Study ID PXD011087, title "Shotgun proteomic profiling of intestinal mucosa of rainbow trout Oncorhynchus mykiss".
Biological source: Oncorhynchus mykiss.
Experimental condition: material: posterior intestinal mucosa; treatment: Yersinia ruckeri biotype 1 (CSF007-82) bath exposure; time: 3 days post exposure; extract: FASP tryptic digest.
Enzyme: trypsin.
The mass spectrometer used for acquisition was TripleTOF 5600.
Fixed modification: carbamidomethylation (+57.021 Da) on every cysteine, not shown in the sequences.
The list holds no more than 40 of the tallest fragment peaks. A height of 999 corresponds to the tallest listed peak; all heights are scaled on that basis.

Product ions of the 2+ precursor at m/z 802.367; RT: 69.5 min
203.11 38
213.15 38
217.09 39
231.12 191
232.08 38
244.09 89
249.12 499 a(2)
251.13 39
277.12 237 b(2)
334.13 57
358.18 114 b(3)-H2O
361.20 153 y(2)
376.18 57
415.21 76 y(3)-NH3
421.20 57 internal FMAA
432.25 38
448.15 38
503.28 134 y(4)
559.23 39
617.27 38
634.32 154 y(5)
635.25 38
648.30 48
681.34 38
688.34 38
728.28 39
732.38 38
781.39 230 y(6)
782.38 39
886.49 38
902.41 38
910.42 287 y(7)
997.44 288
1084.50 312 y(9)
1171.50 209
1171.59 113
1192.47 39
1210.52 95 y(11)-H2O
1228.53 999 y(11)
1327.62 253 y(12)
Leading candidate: EFVGSSSEFMAAWR [0.99]
Formula: C72H102N18O22S
Monoisotopic mass: 1602.7137 Da
Share of listed intensity explained: 67%
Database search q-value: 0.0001
Observed mass: 1602.719 Da